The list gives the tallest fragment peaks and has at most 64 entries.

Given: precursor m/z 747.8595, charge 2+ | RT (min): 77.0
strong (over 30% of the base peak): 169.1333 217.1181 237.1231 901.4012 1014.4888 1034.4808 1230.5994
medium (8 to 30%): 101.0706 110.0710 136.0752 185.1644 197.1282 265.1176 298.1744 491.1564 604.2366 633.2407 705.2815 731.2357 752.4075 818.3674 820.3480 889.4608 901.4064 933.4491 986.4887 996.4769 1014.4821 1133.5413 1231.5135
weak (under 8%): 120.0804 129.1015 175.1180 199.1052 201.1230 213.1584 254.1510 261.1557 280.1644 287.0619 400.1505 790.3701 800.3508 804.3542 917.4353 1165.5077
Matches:
- TYPVTIGFHC[+45.9877]LPT (99%)
PTMs: methylthio (MMTS) blocking on C10 | Elemental formula: C69H103N15O18S2 | Calculated monoisotopic mass: 1493.7047 Da | Intensity explained: 54% | Bonds covered: 6 of 12 | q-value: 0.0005 | Order taken from the database: T1-Y2, T5-I6, G7-C10, P12-T13
Ion assignments:
110.0710 → Imm-H
120.0804 → Imm-F
136.0752 → Imm-Y
169.1333 → PV-CO internal
197.1282 → PV internal
199.1052 → y2-H2O
201.1230 → VT internal
217.1181 → y2
237.1231 → a2
265.1176 → b2
280.1644 → PVT-H2O internal
287.0619 → HC[+45.9877] internal
298.1744 → PVT internal
820.3480 → y7
1034.4808 → y9
1133.5413 → y10
1165.5077 → b10
1230.5994 → y11

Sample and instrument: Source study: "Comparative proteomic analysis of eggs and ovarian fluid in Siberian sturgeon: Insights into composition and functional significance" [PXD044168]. The specimen is from Acipenser baerii. The digesting enzyme was trypsin. Instrument used: Orbitrap Exploris 480.